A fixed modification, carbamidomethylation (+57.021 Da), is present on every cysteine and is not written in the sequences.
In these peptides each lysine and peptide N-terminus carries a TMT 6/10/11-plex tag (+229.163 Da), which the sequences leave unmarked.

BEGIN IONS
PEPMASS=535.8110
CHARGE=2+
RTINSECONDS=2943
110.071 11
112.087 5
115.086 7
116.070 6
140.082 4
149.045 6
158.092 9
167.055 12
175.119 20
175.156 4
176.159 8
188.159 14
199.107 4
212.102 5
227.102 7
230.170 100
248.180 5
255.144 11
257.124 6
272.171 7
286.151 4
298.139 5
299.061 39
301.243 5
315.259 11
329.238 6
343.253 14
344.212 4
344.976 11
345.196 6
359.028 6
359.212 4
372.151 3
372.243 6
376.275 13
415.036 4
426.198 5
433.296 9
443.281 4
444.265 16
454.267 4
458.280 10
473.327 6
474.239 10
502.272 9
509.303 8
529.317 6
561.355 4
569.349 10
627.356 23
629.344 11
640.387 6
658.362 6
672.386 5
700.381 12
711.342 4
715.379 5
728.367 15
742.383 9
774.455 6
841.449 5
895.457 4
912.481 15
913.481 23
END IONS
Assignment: VN(deam)GQAVPR (99%)
Modified residues: deamidation on N2
Precursor error: -0.8 ppm
Explained intensity: 39%
Protein: mRNA-capping enzyme (RNGTT, O60942)
Location: 351-358
Order taken from the database: G3-Q4
Fragment assignments:
230.170	tag ion
627.356	y6
175.119	y1
444.265	b2
700.381	b5
255.144	y2-NH3
629.344	b4
742.383	y7
158.092	y1-NH3
272.171	y2
257.124	internal GQA
329.238	b1
672.386	a5
112.087	Imm-R-NH3
301.243	a1
372.151	internal N(deam)GQA

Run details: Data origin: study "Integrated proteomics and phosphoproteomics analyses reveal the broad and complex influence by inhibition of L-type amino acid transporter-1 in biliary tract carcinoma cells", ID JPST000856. The sample was sourced from Homo sapiens. Sample details: strain: KKU-213; material: biliary tract cancer cells; extract: whole proteome. Peptides were produced with trypsin as the protease. The instrument in this experiment was Q Exactive.